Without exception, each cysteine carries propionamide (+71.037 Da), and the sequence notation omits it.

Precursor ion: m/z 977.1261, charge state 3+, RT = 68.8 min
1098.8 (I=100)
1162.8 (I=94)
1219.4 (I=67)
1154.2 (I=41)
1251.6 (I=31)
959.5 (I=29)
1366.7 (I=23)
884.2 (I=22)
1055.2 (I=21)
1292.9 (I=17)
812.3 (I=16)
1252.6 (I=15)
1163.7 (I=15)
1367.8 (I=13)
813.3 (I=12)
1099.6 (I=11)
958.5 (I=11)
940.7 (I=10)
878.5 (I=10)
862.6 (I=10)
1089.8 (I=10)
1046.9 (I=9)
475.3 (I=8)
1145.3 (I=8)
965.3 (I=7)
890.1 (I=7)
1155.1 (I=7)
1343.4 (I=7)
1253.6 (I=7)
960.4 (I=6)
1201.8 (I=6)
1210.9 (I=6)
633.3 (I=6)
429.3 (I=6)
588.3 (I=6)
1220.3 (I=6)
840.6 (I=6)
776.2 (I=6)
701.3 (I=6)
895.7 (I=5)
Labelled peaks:
y_13 2+: 776.2
y_14 2+ +E: 840.6
y_15 2+ +S: 884.2
y_18 2+ +QTL: 1055.2
y_19 2+ +S: 1098.8
y_20 2+ +Q: 1162.8
y_21 2+ +L: 1219.4
y_22 2+ +F: 1292.9
y_23 2+ +T: 1343.4
b_5-H2O: 588.3
y_16 2+ or b_17 2+: 940.7
y_19-H2O 2+ or y_19-NH3 2+: 1089.8
Peptide call: EDTFLQSQTLSELSNDAERENFIDK
Chance of being right: 0.90
Modified residues: none | Chemical formula: C124H193N33O49 | Mass error: -2.1 ppm | Bonds covered: 9 of 24 | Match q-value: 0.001 | Order not fixed by the main ion series: E1-D2, Q8-L10, L13-K25

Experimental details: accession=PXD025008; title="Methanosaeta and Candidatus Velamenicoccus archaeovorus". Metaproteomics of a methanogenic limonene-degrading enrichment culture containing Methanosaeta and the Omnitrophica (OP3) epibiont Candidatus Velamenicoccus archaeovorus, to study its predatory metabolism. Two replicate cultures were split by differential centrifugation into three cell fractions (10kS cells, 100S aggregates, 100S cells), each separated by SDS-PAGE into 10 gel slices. Sample conditions: run type: fraction series; organism: Methanosaeta and Candidatus Velamenicoccus archaeovorus (enrichment culture); material: cells; medium: methanogenic medium with limonene as carbon source; extract: 10 000 S pellet (10kS cells); fraction: gel slice 02. Cleavage enzyme: trypsin. Acquisition: CID on LTQ Orbitrap Velos. Low-resolution MS/MS; allow 0.5 m/z on fragment masses.